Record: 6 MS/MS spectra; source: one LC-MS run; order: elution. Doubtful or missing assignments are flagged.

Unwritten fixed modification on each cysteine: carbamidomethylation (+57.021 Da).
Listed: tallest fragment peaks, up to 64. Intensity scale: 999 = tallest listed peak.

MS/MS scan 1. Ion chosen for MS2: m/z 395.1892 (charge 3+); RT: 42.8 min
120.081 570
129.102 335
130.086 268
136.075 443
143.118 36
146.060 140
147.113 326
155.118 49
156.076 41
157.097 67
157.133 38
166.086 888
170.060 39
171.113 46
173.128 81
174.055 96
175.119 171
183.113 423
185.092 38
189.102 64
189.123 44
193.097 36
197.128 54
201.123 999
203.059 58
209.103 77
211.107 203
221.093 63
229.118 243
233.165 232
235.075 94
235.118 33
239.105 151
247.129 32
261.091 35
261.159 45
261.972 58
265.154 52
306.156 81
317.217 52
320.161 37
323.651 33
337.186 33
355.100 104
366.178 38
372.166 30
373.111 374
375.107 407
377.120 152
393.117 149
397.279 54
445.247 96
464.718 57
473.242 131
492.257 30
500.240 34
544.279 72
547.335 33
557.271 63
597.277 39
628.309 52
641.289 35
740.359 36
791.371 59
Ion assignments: y1 = 147.11, y2 = 337.19, y4 = 557.27, y5 = 628.31, y6 = 791.37, y7++ = 464.72, y8++ = 500.24, y9+++ = 366.18, b2 = 185.09, y1-H2O = 129.10, y1-NH3 = 130.09, y2-NH3 = 320.16, a2 = 157.10, immonium Y = 136.08
Ranking:
1. SPAHYAGYW(+3.99)K (confidence 75%)

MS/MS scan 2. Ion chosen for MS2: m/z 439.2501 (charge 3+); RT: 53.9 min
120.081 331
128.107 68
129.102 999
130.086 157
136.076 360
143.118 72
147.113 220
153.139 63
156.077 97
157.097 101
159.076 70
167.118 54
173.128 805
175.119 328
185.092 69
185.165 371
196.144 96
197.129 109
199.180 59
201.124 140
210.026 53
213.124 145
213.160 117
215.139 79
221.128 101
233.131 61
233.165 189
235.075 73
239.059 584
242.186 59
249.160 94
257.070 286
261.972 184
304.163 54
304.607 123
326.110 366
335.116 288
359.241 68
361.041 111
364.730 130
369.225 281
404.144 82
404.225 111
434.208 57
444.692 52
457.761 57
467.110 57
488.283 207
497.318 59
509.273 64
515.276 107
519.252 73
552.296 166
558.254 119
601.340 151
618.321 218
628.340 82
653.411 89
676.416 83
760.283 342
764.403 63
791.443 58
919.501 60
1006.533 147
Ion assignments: y1 = 147.11, y5 = 676.42, y6 = 791.44, y7 = 919.50, y8 = 1006.53, y9++ = 552.30, b2 = 213.16, y1-H2O = 129.10, y1-NH3 = 130.09, a2 = 185.17, immonium Y = 136.08
Ranking:
1. IVPSQDLRPYK (confidence 95%)
Calculated monoisotopic mass: 1314.7296 Da
Error: -0.8 ppm
Stretches of unproven order: I1-V2, L7-Y10

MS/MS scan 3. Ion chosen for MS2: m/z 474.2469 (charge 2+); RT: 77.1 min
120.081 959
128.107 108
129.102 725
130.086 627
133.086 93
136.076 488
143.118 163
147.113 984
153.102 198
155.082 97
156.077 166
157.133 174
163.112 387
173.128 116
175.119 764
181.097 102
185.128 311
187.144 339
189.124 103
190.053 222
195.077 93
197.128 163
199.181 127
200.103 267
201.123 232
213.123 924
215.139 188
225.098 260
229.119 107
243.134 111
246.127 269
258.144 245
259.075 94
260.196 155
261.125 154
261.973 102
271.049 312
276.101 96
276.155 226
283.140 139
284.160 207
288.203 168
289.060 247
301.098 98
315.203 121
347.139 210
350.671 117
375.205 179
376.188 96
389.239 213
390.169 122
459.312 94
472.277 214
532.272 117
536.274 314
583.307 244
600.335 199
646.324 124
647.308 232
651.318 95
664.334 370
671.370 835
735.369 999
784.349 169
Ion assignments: y1 = 147.11, y2 = 276.16, y3 = 389.24, y4 = 536.27, y5 = 664.33, y6 = 735.37, b2 = 213.12, b3 = 284.16, y1-H2O = 129.10, y1-NH3 = 130.09, y2-H2O = 258.14, y4-CH4SO = 472.28, y5-CH4SO = 600.34, y5-H2O = 646.32, y5-NH3 = 647.31, y6-CH4SO = 671.37, b7-NH3 = 784.35, a2 = 185.13, internal-AQM(+15.99) = 347.14, internal-M(+15.99)LE = 390.17
Ranking:
1. (+42.01)-GIAQM(+15.99)LEK (confidence 85%)
Calculated monoisotopic mass: 946.4794 Da
Error: -0.1 ppm
Stretches of unproven order: G1-I2

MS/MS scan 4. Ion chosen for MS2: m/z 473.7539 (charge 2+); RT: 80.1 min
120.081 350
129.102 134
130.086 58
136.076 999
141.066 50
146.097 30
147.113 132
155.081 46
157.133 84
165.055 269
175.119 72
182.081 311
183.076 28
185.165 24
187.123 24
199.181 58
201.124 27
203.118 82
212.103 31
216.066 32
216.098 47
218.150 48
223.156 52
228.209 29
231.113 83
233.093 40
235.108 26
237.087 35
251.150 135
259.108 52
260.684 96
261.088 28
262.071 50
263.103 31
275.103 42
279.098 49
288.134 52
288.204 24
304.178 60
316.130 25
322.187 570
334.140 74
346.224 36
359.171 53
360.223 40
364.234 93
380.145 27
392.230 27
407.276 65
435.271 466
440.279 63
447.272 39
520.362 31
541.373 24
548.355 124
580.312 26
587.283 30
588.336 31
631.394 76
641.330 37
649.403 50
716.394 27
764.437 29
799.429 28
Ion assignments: y1 = 147.11, y2 = 218.15, y4 = 360.22, y6 = 588.34, y8 = 716.39, b2 = 231.11, b3 = 288.13, b4 = 359.17, b6 = 587.28, y1-H2O = 129.10, y1-NH3 = 130.09, y2-NH3 = 201.12, a1 = 146.10, a2 = 203.12, immonium F = 120.08
Ranking:
1. (+26.02)-FGGALDAAAK (confidence 60%)

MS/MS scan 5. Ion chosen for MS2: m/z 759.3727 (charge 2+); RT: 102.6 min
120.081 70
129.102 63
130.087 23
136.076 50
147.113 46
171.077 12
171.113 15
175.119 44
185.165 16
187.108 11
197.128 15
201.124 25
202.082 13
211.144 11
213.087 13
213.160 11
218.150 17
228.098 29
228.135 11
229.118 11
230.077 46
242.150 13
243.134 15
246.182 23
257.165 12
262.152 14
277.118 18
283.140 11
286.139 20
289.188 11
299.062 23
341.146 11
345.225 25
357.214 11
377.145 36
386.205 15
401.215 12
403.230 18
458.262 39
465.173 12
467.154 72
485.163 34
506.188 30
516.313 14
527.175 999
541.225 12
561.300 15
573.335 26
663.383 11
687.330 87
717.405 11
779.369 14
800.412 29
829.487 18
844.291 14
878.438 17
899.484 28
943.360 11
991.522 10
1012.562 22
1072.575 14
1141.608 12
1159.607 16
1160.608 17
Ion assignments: y1 = 175.12, y2 = 262.15, y7 = 829.49, y9 = 1072.58, y10 = 1159.61, b2 = 171.08, b3 = 228.10, y10 isotope = 1160.61
Ranking:
1. (+26.02)-SGGMSNELNNIISR (confidence 35%)
2. NDFEIVLPENAEK (confidence 15%)
More than one sequence is compatible with the scan.

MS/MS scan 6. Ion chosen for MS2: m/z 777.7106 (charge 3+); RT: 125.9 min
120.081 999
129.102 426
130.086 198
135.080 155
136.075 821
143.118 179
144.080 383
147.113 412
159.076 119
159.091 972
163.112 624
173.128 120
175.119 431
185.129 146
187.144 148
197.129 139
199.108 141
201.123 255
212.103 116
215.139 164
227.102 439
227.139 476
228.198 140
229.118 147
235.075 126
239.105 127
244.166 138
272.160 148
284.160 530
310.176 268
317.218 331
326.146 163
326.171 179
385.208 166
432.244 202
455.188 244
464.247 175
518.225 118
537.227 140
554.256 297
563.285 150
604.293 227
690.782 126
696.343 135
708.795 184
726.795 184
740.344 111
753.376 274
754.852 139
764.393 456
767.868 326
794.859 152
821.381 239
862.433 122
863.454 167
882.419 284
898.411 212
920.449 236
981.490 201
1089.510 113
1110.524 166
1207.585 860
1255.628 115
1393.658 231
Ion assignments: y1 = 147.11, y2 = 310.18, y6 = 753.38, y7 = 882.42, y8 = 981.49, y9 = 1110.52, y10 = 1207.59, y10++ = 604.29, y11 = 1393.66, b2 = 227.14, b3 = 284.16, b4 = 385.21, y1-H2O = 129.10, y1-NH3 = 130.09, b5-H2O = 464.25, b8-H2O = 821.38, b9-H2O = 920.45, internal-LGT = 272.16, internal-PNN = 326.15, internal-PEV = 326.17, internal-PNNE = 455.19, internal-PNNEV = 554.26, immonium Y = 136.08, immonium W = 159.09
Ranking:
1. (+42.01)-ALGTPNNEVWPEVESLQDYK (confidence 90%)
Calculated monoisotopic mass: 2330.1067 Da
Error: +1.4 ppm
Stretches of unproven order: A1-L2, P5-V9, S15-D18

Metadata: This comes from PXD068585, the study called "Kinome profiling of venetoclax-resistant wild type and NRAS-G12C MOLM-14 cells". The biological material was derived from Homo sapiens. The study asks how acute myeloid leukemia cells become resistant to venetoclax and gilteritinib, with RAS pathway stimulation as the suspected cause. Kinome profiling by multiplexed kinase inhibitor bead enrichment compared MOLM-14 cells with wild type or G12C-mutant NRAS, either treatment-naive or venetoclax resistant. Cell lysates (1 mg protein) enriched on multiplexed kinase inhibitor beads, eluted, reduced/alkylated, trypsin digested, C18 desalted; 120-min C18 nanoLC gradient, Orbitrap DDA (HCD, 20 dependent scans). Digested with trypsin. Measured on Q Exactive HF (HCD).